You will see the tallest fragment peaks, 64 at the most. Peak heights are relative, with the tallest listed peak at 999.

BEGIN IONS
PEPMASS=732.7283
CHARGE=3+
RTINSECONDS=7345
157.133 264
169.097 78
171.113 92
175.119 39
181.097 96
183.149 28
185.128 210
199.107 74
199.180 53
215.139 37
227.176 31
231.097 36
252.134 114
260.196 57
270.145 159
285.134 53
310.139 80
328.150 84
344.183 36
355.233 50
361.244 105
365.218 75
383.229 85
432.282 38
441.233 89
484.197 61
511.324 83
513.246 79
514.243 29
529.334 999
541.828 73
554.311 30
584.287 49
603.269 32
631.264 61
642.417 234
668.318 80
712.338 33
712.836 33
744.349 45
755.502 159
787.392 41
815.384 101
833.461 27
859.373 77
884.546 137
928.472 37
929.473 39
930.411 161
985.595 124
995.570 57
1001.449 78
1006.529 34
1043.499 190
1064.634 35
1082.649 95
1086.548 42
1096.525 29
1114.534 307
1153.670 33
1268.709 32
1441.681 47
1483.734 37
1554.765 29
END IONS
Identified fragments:
y2 +LK: 260.196
y3 +T: 361.244
y4 +A: 432.282
y5 +P: 529.334
y6 +I: 642.417
y7 +L: 755.502
y8 +E: 884.546
y9 +T: 985.595
y10 +P: 1082.649
y10²⁺: 541.828
y12 +DA: 1268.709
y15²⁺ +HFL: 833.461
y19²⁺: 1006.529
b2 +LA: 185.128
b7: 668.318
b8 +F: 815.384
b9 +L: 928.472
b10 +D: 1043.499
b11 +A: 1114.534
b14 +PTE: 1441.681
b15 +L: 1554.765
y5-H2O: 511.324
y10-H2O: 1064.634
b6-H2O: 513.246
b11-H2O: 1096.525
b14-H2O²⁺: 712.338
a2: 157.133
a8: 787.392
int AP: 169.097
int PT-CO: 171.113
int PT-H2O: 181.097
int PT: 199.107
int LI-CO: 199.180
int TL: 215.139
int LI: 227.176
int TE: 231.097
int APT-H2O: 252.134
int APT: 270.145
int HF: 285.134
int PTE-H2O: 310.139
int PTE: 328.150
int TEL: 344.183
int IPAT: 383.229
int PTEL: 441.233
b14-H2O²⁺+i: 712.836
b9+i: 929.473
Peptide call: LASCGVHFLDAPTELIPATLK (firm)
Formula: C100H162N24O29S | Monoisotopic mass: 2195.1660 Da | Matched intensity: 83% | Backbone bonds with an ion: 15 of 20 | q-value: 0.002 | Protein match: Putrescine-binding periplasmic protein (potF, Q5LMU3) | Protein positions: 164-184 | Stretches of unproven order: L1-A2, S3-V6, L20-K21

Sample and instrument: Organisms in this study: Alteromonas macleodii and Ruegeria pomeroyi DSS-3. Sample details: strain: DSS-3; material: cells; medium: acetate. The proteins had been digested by trypsin. Data were collected on Orbitrap Fusion.